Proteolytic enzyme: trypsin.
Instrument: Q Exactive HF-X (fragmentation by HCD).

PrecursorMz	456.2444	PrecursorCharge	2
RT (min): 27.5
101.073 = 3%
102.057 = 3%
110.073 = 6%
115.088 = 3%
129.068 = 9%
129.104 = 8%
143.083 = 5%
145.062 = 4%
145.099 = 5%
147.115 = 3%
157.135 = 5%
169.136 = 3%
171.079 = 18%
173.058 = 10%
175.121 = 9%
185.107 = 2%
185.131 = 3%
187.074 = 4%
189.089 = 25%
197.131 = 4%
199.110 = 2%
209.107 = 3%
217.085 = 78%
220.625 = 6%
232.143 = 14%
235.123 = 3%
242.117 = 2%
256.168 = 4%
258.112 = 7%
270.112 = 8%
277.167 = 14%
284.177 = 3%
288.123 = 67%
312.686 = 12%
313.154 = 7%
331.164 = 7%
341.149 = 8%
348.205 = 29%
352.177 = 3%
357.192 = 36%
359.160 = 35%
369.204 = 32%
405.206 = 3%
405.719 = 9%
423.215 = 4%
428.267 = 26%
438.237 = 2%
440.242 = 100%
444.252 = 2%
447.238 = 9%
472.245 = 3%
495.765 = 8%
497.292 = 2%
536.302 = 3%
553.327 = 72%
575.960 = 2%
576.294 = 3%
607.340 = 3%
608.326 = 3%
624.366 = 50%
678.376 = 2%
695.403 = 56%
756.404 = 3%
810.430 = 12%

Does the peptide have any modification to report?
No, there is none to report.

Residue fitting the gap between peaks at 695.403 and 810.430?
Taking the difference yields 115.027, in agreement with aspartate (D), residue mass 115.027.

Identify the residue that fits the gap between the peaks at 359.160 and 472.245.
Gap: 113.085 | Match: leucine or isoleucine (L/I) | Residue mass: 113.084

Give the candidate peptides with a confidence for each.
TDAAIAHGR 99%

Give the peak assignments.
y1 (175.121); y2 (232.143); y3 (369.204); y4 (440.242); y4++ (220.625); y5 (553.327); y5++ (277.167); y6 (624.366); y6++ (312.686); y7 (695.403); y7++ (348.205); y8 (810.430); y8++ (405.719); b2 (217.085); b3 (288.123); b4 (359.160); b5 (472.245); y3-NH3 (352.177); y4-NH3 (423.215); y5-NH3 (536.302); y6-NH3 (607.340); y7-NH3 (678.376); b3-H2O (270.112); b4-H2O (341.149); a2 (189.089); a4 (331.164); a5 (444.252); precursor-H2O++ (447.238); internal AA-CO (115.088); internal AA (143.083); internal AI-CO (157.135); internal AI (185.131); internal DA (187.074); internal AH (209.107); internal AAI (256.168); internal DAA (258.112); imm(H) (110.073)

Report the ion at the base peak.
m/z 440.242: y4, the last 4 residues (AHGR), charge 1+.

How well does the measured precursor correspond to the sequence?
Since the calculated m/z is 456.2383, the error works out to +13.3 ppm.